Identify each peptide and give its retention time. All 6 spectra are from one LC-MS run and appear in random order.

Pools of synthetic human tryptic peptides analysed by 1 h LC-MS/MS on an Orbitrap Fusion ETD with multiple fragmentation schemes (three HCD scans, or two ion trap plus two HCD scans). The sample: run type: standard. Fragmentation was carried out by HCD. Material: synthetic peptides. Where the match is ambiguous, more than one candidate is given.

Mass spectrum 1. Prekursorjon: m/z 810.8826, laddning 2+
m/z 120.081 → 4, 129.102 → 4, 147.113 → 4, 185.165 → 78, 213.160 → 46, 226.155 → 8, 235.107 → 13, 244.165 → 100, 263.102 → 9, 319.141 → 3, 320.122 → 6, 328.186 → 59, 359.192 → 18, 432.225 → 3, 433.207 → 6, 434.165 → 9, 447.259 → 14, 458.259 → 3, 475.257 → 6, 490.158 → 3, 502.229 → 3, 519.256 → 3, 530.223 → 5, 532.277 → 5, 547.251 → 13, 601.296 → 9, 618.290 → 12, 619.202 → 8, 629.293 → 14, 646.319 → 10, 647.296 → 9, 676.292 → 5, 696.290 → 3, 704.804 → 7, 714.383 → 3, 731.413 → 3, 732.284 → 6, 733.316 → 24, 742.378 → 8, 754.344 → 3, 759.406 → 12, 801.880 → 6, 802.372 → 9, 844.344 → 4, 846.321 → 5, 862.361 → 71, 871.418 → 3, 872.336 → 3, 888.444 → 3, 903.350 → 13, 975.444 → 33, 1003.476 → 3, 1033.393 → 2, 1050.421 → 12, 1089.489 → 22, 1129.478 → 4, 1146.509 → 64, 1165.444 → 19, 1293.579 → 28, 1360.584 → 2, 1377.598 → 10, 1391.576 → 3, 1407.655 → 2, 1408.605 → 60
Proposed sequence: LVDFGNIEDC[Carbamidomethyl]VDPK
Assignment confidence: secure
Assignments: 120.081 [imm(F)]; 129.102 [y1-H2O]; 147.113 [y1]; 185.165 [a2]; 213.160 [b2]; 226.155 [y2-H2O]; 235.107 [int(DF-CO)]; 244.165 [y2]; 263.102 [int(DF)]; 319.141 [int(FGN)]; 320.122 [int(DFG)]; 328.186 [b3]; 359.192 [y3]; 432.225 [int(FGNI)]; 434.165 [int(DFGN)]; 447.259 [a4]; 458.259 [y4]; 475.257 [b4]; 490.158 [int(DC[Carbamidomethyl]VD)]; 532.277 [b5]; 618.290 [y5]; 629.293 [b6-NH3]; 646.319 [b6]; 647.296 [y11 2+]; 696.290 [y12-NH3 2+]; 704.804 [y12 2+]; 731.413 [a7]; 733.316 [y6]; 742.378 [b7-NH3]; 754.344 [y13 2+]; 759.406 [b7]; 801.880 [prec-H2O 2+]; 802.372 [prec-NH3 2+]; 844.344 [y7-H2O]; 862.361 [y7]; 871.418 [b8-NH3]; 888.444 [b8]; 975.444 [y8]; 1003.476 [b9]; 1089.489 [y9]; 1129.478 [y10-NH3]; 1146.509 [y10]; 1293.579 [y11]; 1360.584 [b12-NH3]; 1377.598 [b12]; 1391.576 [y12-NH3]; 1408.605 [y12]
Elution time: 41.8 minutes

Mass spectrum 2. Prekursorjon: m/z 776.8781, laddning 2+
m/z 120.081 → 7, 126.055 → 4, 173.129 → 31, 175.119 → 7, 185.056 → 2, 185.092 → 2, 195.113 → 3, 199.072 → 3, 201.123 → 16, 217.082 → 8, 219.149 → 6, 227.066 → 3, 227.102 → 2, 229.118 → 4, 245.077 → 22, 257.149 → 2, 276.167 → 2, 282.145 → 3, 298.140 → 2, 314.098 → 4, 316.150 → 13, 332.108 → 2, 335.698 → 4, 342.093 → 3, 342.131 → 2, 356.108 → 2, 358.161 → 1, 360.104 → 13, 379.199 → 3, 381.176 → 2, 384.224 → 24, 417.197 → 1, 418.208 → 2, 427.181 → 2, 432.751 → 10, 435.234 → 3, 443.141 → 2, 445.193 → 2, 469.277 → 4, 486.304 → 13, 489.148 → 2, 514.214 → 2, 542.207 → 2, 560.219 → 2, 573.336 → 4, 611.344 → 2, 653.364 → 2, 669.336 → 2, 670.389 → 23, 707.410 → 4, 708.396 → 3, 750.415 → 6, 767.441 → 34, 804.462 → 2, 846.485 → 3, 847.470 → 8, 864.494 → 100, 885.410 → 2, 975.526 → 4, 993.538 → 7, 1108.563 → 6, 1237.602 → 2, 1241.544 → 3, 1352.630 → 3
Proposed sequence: SLDEDEPPPSPLTR
Assignment confidence: secure
Assignments: 173.129 [a2]; 175.119 [y1]; 185.092 [int(PS)]; 195.113 [int(PP)]; 201.123 [b2]; 217.082 [int(DE-CO)]; 227.066 [int(DE-H2O)]; 227.102 [int(EP)]; 229.118 [int(LD)]; 245.077 [int(DE)]; 276.167 [y2]; 282.145 [int(PPS)]; 298.140 [b3-H2O]; 316.150 [b3]; 342.093 [int(DED-H2O)]; 342.131 [int(DEP)]; 358.161 [int(LDE)]; 360.104 [int(DED)]; 379.199 [int(PPPS)]; 384.224 [y7 2+]; 417.197 [a4]; 427.181 [b4-H2O]; 432.751 [y8 2+]; 445.193 [b4]; 469.277 [y4-NH3]; 486.304 [y4]; 489.148 [int(DEDE)]; 542.207 [b5-H2O]; 560.219 [b5]; 573.336 [y5]; 653.364 [y6-NH3]; 670.389 [y6]; 750.415 [y7-NH3]; 767.441 [y7]; 846.485 [y8-H2O]; 847.470 [y8-NH3]; 864.494 [y8]; 975.526 [y9-H2O]; 993.538 [y9]; 1108.563 [y10]; 1237.602 [y11]; 1352.630 [y12]
Elution time: 31.4 minutes

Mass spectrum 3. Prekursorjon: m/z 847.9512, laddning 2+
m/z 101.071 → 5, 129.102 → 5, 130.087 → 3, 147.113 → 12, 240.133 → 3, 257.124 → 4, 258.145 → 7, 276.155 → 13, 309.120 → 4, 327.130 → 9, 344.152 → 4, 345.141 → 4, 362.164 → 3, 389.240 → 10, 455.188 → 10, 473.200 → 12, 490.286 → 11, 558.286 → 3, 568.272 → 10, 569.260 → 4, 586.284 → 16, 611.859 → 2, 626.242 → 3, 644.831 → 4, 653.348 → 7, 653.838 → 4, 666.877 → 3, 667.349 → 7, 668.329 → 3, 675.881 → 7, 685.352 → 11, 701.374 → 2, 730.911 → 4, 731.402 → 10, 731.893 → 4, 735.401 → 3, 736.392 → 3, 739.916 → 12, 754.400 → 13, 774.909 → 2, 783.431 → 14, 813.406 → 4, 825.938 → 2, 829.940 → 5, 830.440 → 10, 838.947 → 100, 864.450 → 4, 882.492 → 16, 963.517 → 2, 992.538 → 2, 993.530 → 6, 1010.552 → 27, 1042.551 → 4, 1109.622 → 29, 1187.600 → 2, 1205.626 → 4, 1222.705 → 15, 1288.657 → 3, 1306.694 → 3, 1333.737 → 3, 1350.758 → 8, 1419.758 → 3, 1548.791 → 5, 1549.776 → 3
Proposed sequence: ESQQLVQKTYTLEK
Assignment confidence: secure
Assignments: 101.071 [imm(Q)]; 129.102 [y1-H2O]; 130.087 [y1-NH3]; 147.113 [y1]; 257.124 [int(QQ)]; 258.145 [y2-H2O]; 276.155 [y2]; 327.130 [b3-H2O]; 345.141 [b3]; 389.240 [y3]; 455.188 [b4-H2O]; 473.200 [b4]; 490.286 [y4]; 558.286 [a5]; 568.272 [b5-H2O]; 569.260 [b5-NH3]; 586.284 [b5]; 611.859 [y10 2+]; 644.831 [b11-H2O 2+]; 653.348 [y5]; 653.838 [b11 2+]; 666.877 [y11-H2O 2+]; 668.329 [b6-NH3]; 675.881 [y11 2+]; 685.352 [b6]; 701.374 [b12-H2O 2+]; 730.911 [y12-H2O 2+]; 731.402 [y12-NH3 2+]; 736.392 [y6-H2O]; 739.916 [y12 2+]; 754.400 [y6]; 783.431 [y13 2+]; 813.406 [b7]; 838.947 [prec-H2O 2+]; 882.492 [y7]; 992.538 [y8-H2O]; 993.530 [y8-NH3]; 1010.552 [y8]; 1042.551 [b9]; 1109.622 [y9]; 1187.600 [b10-H2O]; 1205.626 [b10]; 1222.705 [y10]; 1288.657 [b11-H2O]; 1333.737 [y11-NH3]; 1350.758 [y11]; 1419.758 [b12]; 1548.791 [b13]
Elution time: 26.1 minutes

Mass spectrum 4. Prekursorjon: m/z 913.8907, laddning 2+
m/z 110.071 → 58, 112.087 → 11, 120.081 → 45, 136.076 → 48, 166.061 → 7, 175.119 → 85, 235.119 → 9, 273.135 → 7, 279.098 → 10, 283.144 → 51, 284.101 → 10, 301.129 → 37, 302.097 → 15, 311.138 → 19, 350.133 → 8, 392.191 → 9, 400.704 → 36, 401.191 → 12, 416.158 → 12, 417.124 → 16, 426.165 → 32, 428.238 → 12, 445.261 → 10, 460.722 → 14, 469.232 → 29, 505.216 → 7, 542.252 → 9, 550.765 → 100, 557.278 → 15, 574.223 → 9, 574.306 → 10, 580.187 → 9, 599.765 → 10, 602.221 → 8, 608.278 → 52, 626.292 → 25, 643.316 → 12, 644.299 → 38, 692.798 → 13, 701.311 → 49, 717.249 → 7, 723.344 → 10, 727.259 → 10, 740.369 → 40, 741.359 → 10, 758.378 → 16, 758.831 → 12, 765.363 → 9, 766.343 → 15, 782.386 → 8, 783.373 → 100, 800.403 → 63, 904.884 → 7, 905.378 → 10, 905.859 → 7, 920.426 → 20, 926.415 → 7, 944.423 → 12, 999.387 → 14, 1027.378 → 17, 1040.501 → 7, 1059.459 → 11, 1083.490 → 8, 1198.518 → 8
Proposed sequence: FYDADDYHPEENRR
Assignment confidence: secure
Assignments: 110.071 [imm(H)]; 112.087 [imm(R-NH3)]; 120.081 [imm(F)]; 136.076 [imm(Y)]; 175.119 [y1]; 235.119 [int(HP)]; 273.135 [int(YH-CO)]; 279.098 [int(YD)]; 283.144 [a2]; 301.129 [int(YH)]; 302.097 [int(DAD)]; 311.138 [b2]; 350.133 [int(YDA)]; 416.158 [int(DYH)]; 417.124 [int(DADD)]; 426.165 [b3]; 428.238 [y3-NH3]; 445.261 [y3]; 460.722 [y7-NH3 2+]; 469.232 [y7 2+]; 542.252 [y8-NH3 2+]; 550.765 [y8 2+]; 557.278 [y4-NH3]; 574.306 [y4]; 599.765 [y9-NH3 2+]; 608.278 [y9 2+]; 626.292 [int(PEENR)]; 692.798 [y11-NH3 2+]; 701.311 [y11 2+]; 727.259 [b6]; 758.831 [y12 2+]; 782.386 [y6-H2O]; 783.373 [y6-NH3]; 800.403 [y6]; 904.884 [prec-H2O 2+]; 905.378 [prec-NH3 2+]; 920.426 [y7-NH3]; 999.387 [a8]; 1027.378 [b8]; 1083.490 [y8-NH3]; 1198.518 [y9-NH3]
Elution time: 21.4 minutes

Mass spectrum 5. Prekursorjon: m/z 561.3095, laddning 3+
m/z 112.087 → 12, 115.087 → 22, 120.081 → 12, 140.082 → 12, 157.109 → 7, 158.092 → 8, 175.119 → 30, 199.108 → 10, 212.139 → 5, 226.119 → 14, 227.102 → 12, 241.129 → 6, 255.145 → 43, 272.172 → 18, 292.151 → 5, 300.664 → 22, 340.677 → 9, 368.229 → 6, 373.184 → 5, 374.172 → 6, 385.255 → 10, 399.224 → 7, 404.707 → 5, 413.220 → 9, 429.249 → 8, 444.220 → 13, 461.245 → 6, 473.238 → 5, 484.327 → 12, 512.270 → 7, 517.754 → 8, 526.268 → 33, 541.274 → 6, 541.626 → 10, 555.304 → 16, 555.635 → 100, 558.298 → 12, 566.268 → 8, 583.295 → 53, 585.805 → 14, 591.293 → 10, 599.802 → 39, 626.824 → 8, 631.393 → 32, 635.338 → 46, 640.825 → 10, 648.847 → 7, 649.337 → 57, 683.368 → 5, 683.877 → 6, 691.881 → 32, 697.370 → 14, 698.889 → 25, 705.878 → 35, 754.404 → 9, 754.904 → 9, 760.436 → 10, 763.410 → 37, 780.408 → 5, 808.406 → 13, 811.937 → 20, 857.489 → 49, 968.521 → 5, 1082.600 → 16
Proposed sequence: RESARPQPEFVLPR
Assignment confidence: secure
Assignments: 112.087 [imm(R-NH3)]; 120.081 [imm(F)]; 157.109 [y1-H2O]; 158.092 [y1-NH3]; 175.119 [y1]; 199.108 [int(PE-CO)]; 226.119 [int(PQ)]; 227.102 [int(PE)]; 255.145 [y2-NH3]; 272.172 [y2]; 292.151 [b5-NH3 2+]; 300.664 [b5 2+]; 340.677 [b6-NH3 2+]; 368.229 [y3-NH3]; 373.184 [b3]; 374.172 [int(PEF)]; 385.255 [y3]; 404.707 [b7-NH3 2+]; 413.220 [b7 2+]; 429.249 [y7 2+]; 444.220 [b4]; 473.238 [int(PEFV)]; 484.327 [y4]; 517.754 [b9-NH3 2+]; 526.268 [b9 2+]; 555.304 [prec-H2O 3+]; 555.635 [prec-NH3 3+]; 583.295 [b5-NH3]; 591.293 [b10-NH3 2+]; 599.802 [b10 2+]; 631.393 [y5]; 640.825 [b11-NH3 2+]; 649.337 [b11 2+]; 697.370 [b6]; 698.889 [y12 2+]; 705.878 [b12 2+]; 754.404 [b13 2+]; 754.904 [y13-NH3 2+]; 760.436 [y6]; 763.410 [y13 2+]; 808.406 [b7-NH3]; 857.489 [y7]; 968.521 [y8-NH3]; 1082.600 [y9]
Elution time: 29.5 minutes

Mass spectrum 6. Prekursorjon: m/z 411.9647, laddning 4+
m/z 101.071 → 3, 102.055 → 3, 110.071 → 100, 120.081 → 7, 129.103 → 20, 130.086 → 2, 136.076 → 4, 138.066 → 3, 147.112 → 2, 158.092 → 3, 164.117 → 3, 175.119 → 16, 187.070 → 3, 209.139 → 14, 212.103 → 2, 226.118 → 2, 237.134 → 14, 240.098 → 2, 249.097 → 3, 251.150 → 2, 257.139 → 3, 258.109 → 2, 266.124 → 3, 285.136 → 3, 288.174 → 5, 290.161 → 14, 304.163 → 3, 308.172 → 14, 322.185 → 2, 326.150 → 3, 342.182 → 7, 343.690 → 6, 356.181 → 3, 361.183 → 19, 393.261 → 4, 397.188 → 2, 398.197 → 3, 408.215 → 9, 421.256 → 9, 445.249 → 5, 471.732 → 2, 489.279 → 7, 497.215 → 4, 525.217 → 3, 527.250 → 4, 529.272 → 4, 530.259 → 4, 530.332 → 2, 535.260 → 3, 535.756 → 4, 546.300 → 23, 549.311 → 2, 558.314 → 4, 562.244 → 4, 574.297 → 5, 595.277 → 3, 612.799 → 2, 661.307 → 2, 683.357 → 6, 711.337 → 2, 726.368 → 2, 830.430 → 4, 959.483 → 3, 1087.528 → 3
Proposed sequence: HVALHQEFHGKGER
Assignment confidence: secure
Assignments: 101.071 [imm(Q)]; 102.055 [imm(E)]; 110.071 [imm(H)]; 120.081 [imm(F)]; 158.092 [y1-NH3]; 175.119 [y1]; 187.070 [int(GE)]; 209.139 [a2]; 237.134 [b2]; 240.098 [int(QE-H2O)]; 251.150 [int(LH)]; 257.139 [int(FH-CO)]; 258.109 [int(QE)]; 266.124 [int(HQ)]; 285.136 [int(FH)]; 290.161 [b3-H2O]; 304.163 [y2]; 308.172 [b3]; 322.185 [int(ALH)]; 342.182 [y6 2+]; 343.690 [b6 2+]; 361.183 [y3]; 393.261 [a4]; 408.215 [b7 2+]; 421.256 [b4]; 489.279 [y4]; 529.272 [y5-NH3]; 535.260 [y9-H2O 2+]; 535.756 [y9-NH3 2+]; 546.300 [y5]; 558.314 [b5]; 612.799 [y10 2+]; 683.357 [y6]; 830.430 [y7]; 1087.528 [y9]
Elution time: 12.1 minutes